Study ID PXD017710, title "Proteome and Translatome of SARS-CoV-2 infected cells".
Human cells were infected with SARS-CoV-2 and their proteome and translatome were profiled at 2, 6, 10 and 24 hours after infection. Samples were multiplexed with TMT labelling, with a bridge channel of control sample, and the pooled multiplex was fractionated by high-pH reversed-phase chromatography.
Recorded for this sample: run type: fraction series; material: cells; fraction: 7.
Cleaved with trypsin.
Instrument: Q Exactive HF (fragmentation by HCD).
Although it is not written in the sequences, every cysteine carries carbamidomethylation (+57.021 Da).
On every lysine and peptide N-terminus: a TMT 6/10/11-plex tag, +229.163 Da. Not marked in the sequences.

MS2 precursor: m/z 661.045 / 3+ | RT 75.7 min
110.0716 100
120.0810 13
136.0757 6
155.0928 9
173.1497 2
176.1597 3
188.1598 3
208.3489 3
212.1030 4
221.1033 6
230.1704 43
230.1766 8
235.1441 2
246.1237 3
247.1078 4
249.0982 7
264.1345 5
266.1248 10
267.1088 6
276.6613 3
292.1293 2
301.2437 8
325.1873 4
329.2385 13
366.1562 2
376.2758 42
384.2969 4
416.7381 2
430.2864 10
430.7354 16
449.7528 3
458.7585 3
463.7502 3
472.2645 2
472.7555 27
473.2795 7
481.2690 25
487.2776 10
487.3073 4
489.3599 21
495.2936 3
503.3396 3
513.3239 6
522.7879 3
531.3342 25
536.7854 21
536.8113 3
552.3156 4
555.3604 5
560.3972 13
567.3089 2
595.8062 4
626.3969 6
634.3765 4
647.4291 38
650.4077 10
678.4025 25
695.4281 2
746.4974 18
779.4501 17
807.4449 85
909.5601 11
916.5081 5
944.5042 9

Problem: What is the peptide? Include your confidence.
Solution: VTTFEHQYVSAIK
Posterior probability: 99%

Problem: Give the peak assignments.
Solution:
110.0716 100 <imm. H>
120.0810 13 <imm. F>
136.0757 6 <imm. Y>
155.0928 9 <unassigned>
173.1497 2 <unassigned>
176.1597 3 <unassigned>
188.1598 3 <unassigned>
208.3489 3 <unassigned>
212.1030 4 <unassigned>
221.1033 6 <unassigned>
230.1704 43 <intact tag>
230.1766 8 <unassigned>
235.1441 2 <unassigned>
246.1237 3 <unassigned>
247.1078 4 <unassigned>
249.0982 7 <EH-H2O internal>
264.1345 5 <QY-CO internal>
266.1248 10 <HQ internal>
267.1088 6 <EH internal>
276.6613 3 <unassigned>
292.1293 2 <QY internal>
301.2437 8 <a1>
325.1873 4 <unassigned>
329.2385 13 <b1>
366.1562 2 <unassigned>
376.2758 42 <y1>
384.2969 4 <unassigned>
416.7381 2 <unassigned>
430.2864 10 <b2>
430.7354 16 <unassigned>
449.7528 3 <unassigned>
458.7585 3 <unassigned>
463.7502 3 <b6-H2O++>
472.2645 2 <unassigned>
472.7555 27 <b6++>
473.2795 7 <unassigned>
481.2690 25 <unassigned>
487.2776 10 <unassigned>
487.3073 4 <unassigned>
489.3599 21 <y2>
495.2936 3 <unassigned>
503.3396 3 <a3>
513.3239 6 <b3-H2O>
522.7879 3 <unassigned>
531.3342 25 <b3>
536.7854 21 <b7++>
536.8113 3 <unassigned>
552.3156 4 <unassigned>
555.3604 5 <unassigned>
560.3972 13 <y3>
567.3089 2 <unassigned>
595.8062 4 <unassigned>
626.3969 6 <unassigned>
634.3765 4 <unassigned>
647.4291 38 <y4>
650.4077 10 <a4>
678.4025 25 <b4>
695.4281 2 <unassigned>
746.4974 18 <y5>
779.4501 17 <a5>
807.4449 85 <b5>
909.5601 11 <y6>
916.5081 5 <a6>
944.5042 9 <b6>

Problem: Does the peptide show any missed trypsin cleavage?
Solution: No missed cleavages.

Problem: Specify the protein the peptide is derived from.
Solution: Guanine nucleotide-binding protein subunit alpha-11 (GNA11, P29992), residues 121 to 133.

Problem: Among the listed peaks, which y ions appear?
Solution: y1, y2, y3, y4, y5 and y6.